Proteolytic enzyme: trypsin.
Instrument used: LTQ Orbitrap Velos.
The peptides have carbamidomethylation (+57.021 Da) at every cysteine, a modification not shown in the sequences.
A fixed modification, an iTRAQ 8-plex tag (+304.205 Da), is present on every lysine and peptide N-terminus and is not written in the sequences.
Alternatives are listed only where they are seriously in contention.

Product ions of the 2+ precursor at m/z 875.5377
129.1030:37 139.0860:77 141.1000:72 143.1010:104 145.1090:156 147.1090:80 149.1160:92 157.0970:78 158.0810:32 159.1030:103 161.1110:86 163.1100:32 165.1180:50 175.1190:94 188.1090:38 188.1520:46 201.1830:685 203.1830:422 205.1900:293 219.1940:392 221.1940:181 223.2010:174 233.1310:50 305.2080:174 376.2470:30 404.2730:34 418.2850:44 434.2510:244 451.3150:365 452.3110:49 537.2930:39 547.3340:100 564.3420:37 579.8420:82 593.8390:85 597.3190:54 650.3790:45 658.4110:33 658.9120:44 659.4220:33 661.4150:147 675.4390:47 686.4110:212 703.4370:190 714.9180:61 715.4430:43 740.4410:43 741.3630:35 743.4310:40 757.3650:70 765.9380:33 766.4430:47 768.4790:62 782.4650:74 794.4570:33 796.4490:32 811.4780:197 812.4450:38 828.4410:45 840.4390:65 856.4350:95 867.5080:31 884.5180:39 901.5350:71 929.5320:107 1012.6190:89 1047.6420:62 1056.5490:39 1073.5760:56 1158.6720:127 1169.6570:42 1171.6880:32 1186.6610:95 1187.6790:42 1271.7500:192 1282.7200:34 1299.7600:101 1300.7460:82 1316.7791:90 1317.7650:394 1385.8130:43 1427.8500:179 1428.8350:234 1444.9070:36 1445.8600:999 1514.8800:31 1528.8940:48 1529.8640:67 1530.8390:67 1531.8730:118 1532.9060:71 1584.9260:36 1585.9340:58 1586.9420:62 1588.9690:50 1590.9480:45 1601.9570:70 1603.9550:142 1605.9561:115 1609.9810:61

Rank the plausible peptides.
1) ELRPESGLLK: confident

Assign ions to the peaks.
434.2510: b1 | 451.3150: y1 | 537.2930: b7 2+ | 547.3340: b2 | 593.8390: b8 2+ | 650.3790: b9 2+ | 658.9120: y9 2+ | 675.4390: a3 | 686.4110: b3-NH3 | 703.4370: b3 | 782.4650: b4-H2O | 901.5350: a5 | 929.5320: b5 | 1047.6420: y7 | 1056.5490: b7-NH3 | 1073.5760: b7 | 1158.6720: a8 | 1169.6570: b8-NH3 | 1186.6610: b8 | 1271.7500: a9 | 1282.7200: b9-NH3 | 1299.7600: b9